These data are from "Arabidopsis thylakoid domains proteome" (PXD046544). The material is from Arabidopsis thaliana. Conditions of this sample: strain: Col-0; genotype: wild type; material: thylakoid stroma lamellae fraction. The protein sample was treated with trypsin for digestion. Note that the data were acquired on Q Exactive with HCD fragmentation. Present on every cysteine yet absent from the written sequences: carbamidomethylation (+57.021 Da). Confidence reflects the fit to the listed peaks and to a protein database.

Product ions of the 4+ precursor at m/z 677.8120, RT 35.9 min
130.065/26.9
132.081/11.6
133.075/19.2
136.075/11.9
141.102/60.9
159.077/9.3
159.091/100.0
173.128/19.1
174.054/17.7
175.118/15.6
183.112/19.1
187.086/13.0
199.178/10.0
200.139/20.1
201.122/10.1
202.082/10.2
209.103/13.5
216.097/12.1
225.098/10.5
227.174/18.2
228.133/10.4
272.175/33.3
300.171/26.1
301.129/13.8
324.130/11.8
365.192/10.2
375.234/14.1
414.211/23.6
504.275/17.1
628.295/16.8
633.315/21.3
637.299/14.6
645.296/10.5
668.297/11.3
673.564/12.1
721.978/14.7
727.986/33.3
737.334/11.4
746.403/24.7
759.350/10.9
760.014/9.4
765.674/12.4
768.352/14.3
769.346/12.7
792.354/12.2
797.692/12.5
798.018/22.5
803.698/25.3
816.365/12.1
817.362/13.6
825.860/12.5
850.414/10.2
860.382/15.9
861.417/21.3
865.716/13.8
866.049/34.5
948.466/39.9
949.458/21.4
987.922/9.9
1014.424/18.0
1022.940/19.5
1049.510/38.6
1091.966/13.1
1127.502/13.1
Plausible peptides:
1) IWNLHADAHDFDSHTSDLEEISR: 99%
Molecular formula: C117H170N34O41
Calculated monoisotopic mass: 2707.2263 Da
Error: -2.7 ppm
Bonds covered: 18 of 22
Assigned peaks:
* 159.091 = W immonium
* 948.466 = y8
* 1049.510 = y9
* 866.049 = y22+++ M+1
* 272.175 = a2
* 727.986 = y19+++
* 300.171 = b2
* 803.698 = y21+++
* 746.403 = y6
* 414.211 = b3
* 633.315 = y5
* 861.417 = y7
* 200.139 = internal-NL-CO
* 1022.940 = y18++
* 173.128 = internal-IS-CO
* 183.112 = internal-IS-H2O
* 1014.424 = y18-NH3++
* 504.275 = y4
* 628.295 = y11-H2O++
* 175.118 = y1
* 637.299 = y11++
* 768.352 = y13++
* 375.234 = y3
* 301.129 = internal-WN
* 865.716 = y22+++
* 817.362 = y14-NH3++
* 209.103 = internal-HA
* 825.860 = y14++
* 765.674 = y20+++
* 673.564 = precursor-NH3++++
* 816.365 = b21+++
* 324.130 = internal-HAD
* 759.350 = y13-H2O++
* 225.098 = internal-SH
* 228.133 = internal-NL
* 850.414 = b7
* 365.192 = y6-NH3++
* 201.122 = internal-IS